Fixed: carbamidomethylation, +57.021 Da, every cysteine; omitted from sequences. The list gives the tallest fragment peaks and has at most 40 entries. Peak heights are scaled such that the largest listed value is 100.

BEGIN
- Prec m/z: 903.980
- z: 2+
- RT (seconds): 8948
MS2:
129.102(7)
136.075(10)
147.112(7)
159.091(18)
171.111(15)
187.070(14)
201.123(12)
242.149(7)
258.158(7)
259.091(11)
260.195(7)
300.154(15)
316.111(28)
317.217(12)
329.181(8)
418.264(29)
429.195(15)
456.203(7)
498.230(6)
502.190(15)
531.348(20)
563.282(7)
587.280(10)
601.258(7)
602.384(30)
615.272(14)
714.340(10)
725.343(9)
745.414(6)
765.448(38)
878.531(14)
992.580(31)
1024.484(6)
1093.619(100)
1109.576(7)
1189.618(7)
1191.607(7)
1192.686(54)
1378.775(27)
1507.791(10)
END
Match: IGEEWVTNLYALTGLK
Reliability: very likely, 90%
Modified residues: none | Cleavages seen: 14 of 15 | Species: Mytilus edulis | Neutral mass: 1805.945 Da
Matched peaks: 147.112: y1+, 260.195: y2+, 317.217: y3+, 418.264: y4+, 531.348: y5+, 602.384: y6+, 765.448: y7+, 878.531: y8+, 992.580: y9+, 1093.619: y10+, 1192.686: y11+, 1378.775: y12+, 1507.791: y13+, 171.111: b2+, 300.154: b3+, 429.195: b4+, 615.272: b5+, 714.340: b6+, 129.102: y1-H2O+, 587.280: a5+, 187.070: int. GE, 201.123: int. VT, 259.091: int. EE, 316.111: int. GEE, 329.181: int. TNL, 502.190: int. GEEW, 136.075: Imm-Y, 159.091: Imm-W

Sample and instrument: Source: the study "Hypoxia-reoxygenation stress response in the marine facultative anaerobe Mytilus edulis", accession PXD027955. Organism of origin: Mytilus edulis. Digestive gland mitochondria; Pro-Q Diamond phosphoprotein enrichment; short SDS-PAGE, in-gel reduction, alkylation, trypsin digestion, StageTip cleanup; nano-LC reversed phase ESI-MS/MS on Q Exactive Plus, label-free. The sample: material: digestive gland mitochondria; extract: phosphoprotein enrichment; treatment: hypoxia-reoxygenation (10 min anoxia, 15 min reoxygenation). Enzyme used for proteolysis: trypsin.